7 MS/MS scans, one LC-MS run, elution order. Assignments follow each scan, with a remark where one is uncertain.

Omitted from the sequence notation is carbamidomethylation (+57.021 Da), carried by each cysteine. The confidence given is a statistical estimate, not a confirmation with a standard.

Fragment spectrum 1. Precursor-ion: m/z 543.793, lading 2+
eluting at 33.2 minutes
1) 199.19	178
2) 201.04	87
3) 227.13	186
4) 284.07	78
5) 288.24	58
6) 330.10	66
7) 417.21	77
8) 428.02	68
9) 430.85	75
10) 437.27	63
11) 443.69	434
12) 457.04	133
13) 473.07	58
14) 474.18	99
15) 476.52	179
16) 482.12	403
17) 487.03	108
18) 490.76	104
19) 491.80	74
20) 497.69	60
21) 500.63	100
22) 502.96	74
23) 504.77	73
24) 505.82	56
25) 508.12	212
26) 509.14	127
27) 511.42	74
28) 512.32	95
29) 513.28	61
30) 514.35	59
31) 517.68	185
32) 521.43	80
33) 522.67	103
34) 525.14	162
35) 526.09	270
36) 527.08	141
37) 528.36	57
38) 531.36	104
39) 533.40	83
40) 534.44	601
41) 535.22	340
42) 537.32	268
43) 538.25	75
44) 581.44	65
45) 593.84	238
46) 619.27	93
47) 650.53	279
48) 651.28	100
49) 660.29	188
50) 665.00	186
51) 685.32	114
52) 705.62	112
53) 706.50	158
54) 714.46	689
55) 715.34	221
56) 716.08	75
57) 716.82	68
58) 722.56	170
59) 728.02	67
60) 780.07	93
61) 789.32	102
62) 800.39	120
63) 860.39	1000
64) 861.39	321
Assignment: LIAENEELR
Match probability: 85%
What each peak is: 199.19 (a2), 227.13 (b2), 288.24 (y2), 417.21 (y3), 430.85 (y7²⁺), 528.36 (y4-H2O), 534.44 (p-H2O²⁺), 660.29 (y5), 789.32 (y6), 860.39 (y7), 861.39 (y7 13C)

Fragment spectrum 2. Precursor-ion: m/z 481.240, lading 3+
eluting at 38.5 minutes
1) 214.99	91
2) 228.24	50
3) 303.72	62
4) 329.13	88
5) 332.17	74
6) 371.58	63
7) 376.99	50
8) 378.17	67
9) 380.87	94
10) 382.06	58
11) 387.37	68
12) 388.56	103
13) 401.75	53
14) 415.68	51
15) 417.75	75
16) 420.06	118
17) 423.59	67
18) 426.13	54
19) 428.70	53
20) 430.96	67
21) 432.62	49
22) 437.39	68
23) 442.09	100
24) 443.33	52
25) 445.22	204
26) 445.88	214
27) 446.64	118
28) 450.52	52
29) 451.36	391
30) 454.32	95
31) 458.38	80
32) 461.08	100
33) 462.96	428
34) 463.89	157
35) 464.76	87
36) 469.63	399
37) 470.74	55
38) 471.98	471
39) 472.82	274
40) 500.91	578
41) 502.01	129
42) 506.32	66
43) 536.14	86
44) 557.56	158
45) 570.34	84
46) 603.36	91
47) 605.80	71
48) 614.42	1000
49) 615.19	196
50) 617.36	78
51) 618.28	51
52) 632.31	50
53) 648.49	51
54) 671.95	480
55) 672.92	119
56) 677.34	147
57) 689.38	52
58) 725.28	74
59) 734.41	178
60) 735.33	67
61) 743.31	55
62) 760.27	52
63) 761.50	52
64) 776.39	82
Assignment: VDNLVFHPTEDR
Match probability: 85%
What each peak is: 214.99 (b2), 329.13 (b3), 442.09 (b4), 451.36 (y7²⁺), 500.91 (y8²⁺), 557.56 (y9²⁺), 614.42 (y10²⁺), 617.36 (y5), 671.95 (y11²⁺)

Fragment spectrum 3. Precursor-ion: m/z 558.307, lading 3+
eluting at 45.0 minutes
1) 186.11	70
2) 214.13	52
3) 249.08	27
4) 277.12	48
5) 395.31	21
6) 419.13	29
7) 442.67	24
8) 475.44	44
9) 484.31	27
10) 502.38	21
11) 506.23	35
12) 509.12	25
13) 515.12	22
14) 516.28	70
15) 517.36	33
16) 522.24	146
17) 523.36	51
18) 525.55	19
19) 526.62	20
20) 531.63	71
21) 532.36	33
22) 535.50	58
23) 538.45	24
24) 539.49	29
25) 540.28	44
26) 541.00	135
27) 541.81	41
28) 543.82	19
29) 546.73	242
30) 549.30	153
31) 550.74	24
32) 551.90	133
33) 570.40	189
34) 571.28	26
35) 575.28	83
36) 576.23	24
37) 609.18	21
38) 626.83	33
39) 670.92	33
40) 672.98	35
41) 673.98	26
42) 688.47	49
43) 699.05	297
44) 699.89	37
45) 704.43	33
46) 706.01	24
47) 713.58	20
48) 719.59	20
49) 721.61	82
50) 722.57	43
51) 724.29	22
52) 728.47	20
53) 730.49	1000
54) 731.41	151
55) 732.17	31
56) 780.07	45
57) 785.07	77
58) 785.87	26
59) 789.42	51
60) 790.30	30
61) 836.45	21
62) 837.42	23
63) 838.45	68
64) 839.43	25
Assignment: NIVPQIGNIM(+15.99)STITR
Match probability: 30%
What each peak is: 724.29 (y6), 836.45 (b8), 837.42 (y7)

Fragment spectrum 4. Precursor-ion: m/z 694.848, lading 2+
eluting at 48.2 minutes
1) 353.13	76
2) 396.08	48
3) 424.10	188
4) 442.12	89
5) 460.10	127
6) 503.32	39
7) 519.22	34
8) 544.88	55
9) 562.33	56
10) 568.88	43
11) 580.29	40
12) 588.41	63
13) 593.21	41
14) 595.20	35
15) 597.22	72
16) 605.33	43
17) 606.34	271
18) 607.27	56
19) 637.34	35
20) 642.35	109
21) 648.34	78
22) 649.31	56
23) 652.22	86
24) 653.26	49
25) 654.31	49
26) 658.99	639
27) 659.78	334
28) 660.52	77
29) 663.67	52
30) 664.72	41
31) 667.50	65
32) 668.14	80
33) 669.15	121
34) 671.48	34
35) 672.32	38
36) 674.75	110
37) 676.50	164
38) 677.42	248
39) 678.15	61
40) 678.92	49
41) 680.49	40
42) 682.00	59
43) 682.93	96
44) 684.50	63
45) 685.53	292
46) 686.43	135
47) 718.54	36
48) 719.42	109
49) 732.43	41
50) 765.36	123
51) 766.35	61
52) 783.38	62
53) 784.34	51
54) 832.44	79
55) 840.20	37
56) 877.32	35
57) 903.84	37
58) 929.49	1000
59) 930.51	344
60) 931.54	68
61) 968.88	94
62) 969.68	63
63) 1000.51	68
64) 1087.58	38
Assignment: EGDSAPLISDSLGK
Match probability: 99%
What each peak is: 442.12 (b5-H2O), 460.10 (b5), 519.22 (y5), 606.34 (y6), 607.27 (y6 13C), 652.22 (b7-H2O), 719.42 (y7), 765.36 (b8-H2O), 766.35 (b8-H2O 13C), 783.38 (b8), 832.44 (y8), 929.49 (y9), 930.51 (y9 13C), 1000.51 (y10), 1087.58 (y11)

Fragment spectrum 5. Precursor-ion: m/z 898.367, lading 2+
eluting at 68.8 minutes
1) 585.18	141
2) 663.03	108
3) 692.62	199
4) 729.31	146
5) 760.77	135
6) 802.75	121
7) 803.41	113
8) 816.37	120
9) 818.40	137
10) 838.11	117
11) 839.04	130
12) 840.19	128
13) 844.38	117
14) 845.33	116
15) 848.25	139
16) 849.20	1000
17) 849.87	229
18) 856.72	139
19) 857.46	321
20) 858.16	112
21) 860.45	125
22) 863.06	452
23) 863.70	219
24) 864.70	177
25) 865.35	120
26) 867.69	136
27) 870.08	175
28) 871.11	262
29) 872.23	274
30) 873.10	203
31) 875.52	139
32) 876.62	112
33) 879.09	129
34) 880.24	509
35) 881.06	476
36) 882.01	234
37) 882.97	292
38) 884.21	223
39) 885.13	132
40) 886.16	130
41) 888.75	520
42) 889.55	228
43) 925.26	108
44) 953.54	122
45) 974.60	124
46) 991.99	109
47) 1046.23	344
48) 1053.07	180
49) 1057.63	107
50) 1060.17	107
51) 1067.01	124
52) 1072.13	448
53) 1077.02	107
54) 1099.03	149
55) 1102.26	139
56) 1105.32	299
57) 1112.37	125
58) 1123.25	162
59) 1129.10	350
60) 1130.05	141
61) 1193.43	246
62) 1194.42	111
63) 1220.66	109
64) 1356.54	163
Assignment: EFYYFYDQCFEGK
Match probability: 60%
What each peak is: 585.18 (b4-H2O), 1046.23 (y8), 1193.43 (y9), 1194.42 (y9 13C), 1356.54 (y10)

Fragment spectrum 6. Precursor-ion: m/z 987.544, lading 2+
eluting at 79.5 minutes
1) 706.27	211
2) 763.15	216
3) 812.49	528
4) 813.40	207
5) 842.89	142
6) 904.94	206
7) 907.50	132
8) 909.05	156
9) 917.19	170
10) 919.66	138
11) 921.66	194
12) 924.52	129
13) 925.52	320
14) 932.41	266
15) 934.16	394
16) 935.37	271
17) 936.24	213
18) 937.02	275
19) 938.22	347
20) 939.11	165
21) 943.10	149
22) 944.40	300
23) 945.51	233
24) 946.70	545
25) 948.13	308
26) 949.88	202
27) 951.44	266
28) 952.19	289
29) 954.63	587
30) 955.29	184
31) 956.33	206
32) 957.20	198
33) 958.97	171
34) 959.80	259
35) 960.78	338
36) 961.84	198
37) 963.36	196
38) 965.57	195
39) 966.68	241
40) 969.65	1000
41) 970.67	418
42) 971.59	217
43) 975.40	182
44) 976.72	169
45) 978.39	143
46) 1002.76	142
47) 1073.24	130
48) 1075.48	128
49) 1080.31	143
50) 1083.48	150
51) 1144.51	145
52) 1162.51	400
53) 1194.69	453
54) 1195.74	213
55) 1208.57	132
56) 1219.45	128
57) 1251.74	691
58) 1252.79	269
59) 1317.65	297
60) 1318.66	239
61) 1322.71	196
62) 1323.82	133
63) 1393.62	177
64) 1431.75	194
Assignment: GVYNFAAGPATLPLSVLQR
Match probability: 90%
What each peak is: 706.27 (b7-NH3), 812.49 (y7), 813.40 (y7 13C), 907.50 (y8-H2O), 925.52 (y8), 958.97 (y18²⁺), 1144.51 (b12-H2O), 1162.51 (b12), 1194.69 (y11), 1195.74 (y11 13C), 1251.74 (y12), 1252.79 (y12 13C), 1322.71 (y13), 1323.82 (y13 13C)

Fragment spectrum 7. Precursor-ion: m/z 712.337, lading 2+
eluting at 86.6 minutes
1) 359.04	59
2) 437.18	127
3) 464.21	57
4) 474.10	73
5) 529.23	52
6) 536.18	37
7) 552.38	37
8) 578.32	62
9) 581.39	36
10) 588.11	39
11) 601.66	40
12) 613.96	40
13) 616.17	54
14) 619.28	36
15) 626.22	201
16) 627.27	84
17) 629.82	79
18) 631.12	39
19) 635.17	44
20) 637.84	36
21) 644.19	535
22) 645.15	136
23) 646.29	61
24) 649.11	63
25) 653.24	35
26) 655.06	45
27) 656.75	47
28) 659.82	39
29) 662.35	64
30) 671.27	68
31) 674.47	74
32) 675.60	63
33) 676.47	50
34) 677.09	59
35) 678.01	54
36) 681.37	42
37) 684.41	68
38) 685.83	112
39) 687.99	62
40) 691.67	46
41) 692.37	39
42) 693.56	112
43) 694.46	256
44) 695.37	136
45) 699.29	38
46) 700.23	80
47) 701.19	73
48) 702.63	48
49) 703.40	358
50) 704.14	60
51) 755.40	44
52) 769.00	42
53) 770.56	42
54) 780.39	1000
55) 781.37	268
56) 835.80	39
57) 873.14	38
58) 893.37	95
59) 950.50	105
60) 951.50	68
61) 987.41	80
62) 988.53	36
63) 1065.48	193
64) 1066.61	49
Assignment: DGWDGLPFVFDR
Match probability: 95%
What each peak is: 359.04 (b3), 437.18 (y3), 474.10 (b4), 536.18 (y4), 626.22 (b6-H2O or y10²⁺), 644.19 (b6), 645.15 (b6 13C), 703.40 (p-H2O²⁺), 780.39 (y6), 781.37 (y6 13C), 893.37 (y7), 950.50 (y8), 951.50 (y8 13C), 987.41 (b9), 988.53 (b9 13C), 1065.48 (y9), 1066.61 (y9 13C)

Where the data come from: Peptides were produced with trypsin as the protease. Frag. method: CID. Fragment m/z values are accurate only to about 0.5.